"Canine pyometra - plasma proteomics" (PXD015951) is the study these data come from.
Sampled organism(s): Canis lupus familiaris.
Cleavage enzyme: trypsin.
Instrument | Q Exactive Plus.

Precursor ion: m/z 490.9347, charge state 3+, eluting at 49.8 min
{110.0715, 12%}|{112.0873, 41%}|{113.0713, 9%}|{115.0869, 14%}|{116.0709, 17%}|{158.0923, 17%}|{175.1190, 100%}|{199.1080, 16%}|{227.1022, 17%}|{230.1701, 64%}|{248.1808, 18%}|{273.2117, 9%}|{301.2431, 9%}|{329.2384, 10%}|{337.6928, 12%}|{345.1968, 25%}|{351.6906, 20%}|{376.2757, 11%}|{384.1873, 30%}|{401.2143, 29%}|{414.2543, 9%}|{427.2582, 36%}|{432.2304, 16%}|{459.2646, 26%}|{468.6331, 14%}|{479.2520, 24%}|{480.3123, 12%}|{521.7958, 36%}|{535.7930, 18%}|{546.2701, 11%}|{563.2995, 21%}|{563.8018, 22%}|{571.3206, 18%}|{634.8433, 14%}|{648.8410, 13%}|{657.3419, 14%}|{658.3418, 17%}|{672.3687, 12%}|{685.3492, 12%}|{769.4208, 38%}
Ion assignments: 175.1190 = y(1) +R | 401.2143 = y(3) +PE | 571.3206 = y(5) +GI | 672.3687 = y(6) +T | 769.4208 = y(7) +P | 563.8018 = y(10)^2+ +SNR | 345.1968 = b(1) +[TMT6plex]-D | 432.2304 = b(2) +S | 546.2701 = b(3) +N | 351.6906 = b(4)^2+ +R | 479.2520 = b(7)^2+ +PTG | 535.7930 = b(8)^2+ +I | 648.8410 = b(10)^2+ +PE | 158.0923 = y(1)-NH3 | 384.1873 = y(3)-NH3 | 685.3492 = b(4)-NH3 | 199.1080 = internal PT | 227.1022 = internal PE | 112.0873 = R-NH3 immonium | 230.1701 = tag ion
Sequences that fit: {"[TMT6plex]-DSNRPTGIPER": "99%"}
Modifications: a TMT 6/10/11-plex tag on the N-terminus; Calculated monoisotopic mass: 1469.7789 Da; Intensity explained: 63%; Bonds covered: 9 of 10; Order not shown by the fragments: P9-E10